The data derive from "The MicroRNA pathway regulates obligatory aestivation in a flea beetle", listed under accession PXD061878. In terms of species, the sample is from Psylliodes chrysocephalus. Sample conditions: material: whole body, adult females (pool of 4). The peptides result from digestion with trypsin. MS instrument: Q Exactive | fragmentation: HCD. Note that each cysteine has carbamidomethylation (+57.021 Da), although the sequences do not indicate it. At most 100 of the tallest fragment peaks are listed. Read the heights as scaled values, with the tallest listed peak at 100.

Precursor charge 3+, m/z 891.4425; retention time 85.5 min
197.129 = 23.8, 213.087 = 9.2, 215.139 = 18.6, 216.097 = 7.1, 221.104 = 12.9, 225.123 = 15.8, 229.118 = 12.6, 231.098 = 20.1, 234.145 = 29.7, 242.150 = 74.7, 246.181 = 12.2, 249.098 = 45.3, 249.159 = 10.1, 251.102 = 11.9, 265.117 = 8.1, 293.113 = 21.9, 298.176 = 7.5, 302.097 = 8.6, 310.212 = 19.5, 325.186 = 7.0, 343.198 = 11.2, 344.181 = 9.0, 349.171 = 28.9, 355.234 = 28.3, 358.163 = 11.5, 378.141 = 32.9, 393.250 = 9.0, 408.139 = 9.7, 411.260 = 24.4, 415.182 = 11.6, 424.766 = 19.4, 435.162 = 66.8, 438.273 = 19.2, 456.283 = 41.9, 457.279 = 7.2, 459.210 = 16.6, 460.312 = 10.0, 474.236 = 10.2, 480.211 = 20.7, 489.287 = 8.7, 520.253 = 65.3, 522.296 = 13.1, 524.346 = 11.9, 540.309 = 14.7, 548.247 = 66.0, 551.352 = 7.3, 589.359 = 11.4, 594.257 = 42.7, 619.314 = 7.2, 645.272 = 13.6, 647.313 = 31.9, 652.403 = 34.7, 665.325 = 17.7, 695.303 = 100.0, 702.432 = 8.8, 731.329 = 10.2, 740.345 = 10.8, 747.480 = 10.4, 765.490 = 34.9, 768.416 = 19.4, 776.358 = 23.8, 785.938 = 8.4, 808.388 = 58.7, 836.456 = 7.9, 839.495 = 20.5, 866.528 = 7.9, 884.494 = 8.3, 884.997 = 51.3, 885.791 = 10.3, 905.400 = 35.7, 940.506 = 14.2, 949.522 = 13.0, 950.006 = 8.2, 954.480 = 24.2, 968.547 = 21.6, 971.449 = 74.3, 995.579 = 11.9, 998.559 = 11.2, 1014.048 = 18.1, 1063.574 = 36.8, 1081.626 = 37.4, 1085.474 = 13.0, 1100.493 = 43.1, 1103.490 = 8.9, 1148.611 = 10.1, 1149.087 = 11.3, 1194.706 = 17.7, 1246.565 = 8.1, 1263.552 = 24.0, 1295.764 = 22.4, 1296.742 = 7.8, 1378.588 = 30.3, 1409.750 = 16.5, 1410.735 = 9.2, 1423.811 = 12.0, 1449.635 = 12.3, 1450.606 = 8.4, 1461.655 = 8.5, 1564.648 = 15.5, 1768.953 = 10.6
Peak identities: 234.145 [y2 +SK], 349.171 [y3 +D], 480.211 [y4 +M], 594.257 [y5 +N], 695.303 [y6 +T], 808.388 [y7 +I], 971.449 [y8 +Y], 1100.493 [y9 +E], 1263.552 [y10 +Y], 1378.588 [y11 +D], 1449.635 [y12 +A], 1564.648 [y13 +D], 242.150 [b2 +LQ], 355.234 [b3 +L], 456.283 [b4 +T], 652.403 [b6 +PV], 765.490 [b7 +I], 866.528 [b8 +T], 995.579 [b9 +E], 1409.750 [b13], 225.123 [b2-NH3], 438.273 [b4-H2O], 747.480 [b7-H2O], 298.176 [int(TPV)], 302.097 [int(DAD)], 310.212 [int(PVI)], 325.186 [int(QLT-H2O)], 343.198 [int(QLT)], 344.181 [int(ITE)], 358.163 [int(ELD)], 408.139 [int(DYE)], 411.260 [int(LTPV)], 415.182 [int(LDAD)], 459.210 [int(TELD)]
Suggested sequence: LQLTPVITELDADYEYITNMDSK
Probability: 99%
Next best: none
Monoisotopic mass: 2671.2939 Da
Precursor error: +4.4 ppm
Share of listed intensity explained: 43%
Backbone bonds with an ion: 19 of 22
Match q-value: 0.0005
Taxon: Psylliodes chrysocephalus
Residues whose order the peaks leave open: L1-Q2, P5-V6, S22-K23